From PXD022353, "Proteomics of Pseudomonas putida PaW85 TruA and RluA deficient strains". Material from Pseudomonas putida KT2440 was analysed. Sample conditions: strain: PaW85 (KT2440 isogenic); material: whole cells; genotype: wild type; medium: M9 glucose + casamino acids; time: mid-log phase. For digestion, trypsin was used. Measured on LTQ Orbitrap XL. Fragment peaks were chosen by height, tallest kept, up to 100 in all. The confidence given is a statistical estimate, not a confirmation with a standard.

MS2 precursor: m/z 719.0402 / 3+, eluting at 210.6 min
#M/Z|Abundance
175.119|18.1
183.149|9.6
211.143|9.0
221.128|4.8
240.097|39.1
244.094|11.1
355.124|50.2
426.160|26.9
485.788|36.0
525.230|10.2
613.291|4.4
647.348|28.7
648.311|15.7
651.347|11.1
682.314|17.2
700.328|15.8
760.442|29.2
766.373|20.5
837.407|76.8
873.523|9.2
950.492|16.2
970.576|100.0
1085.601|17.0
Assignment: QQDAVASIEQDPLIQQMIK
Assignment confidence: 0.90
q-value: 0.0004
Protein match: DNA polymerase III subunit gamma/tau (dnaX, Q88F30)
Location: 651-669
Annotated peaks: {"183.15": "PL-CO internal", "211.14": "PL internal", "240.10": "b2-NH3", "244.09": "QD internal", "355.12": "b3-NH3", "426.16": "b4-NH3", "485.79": "y8++", "525.23": "b5-NH3", "613.29": "b6", "647.35": "y5", "682.31": "b7-H2O", "700.33": "b7", "760.44": "y6", "873.52": "y7", "970.58": "y8", "1085.60": "y9"}
Apparently also in the isolation window: TFKAPDSLSEQIADYLAER [z=3] - y1 175.12, y5 651.35, y6 766.37, y7 837.41, y8 950.49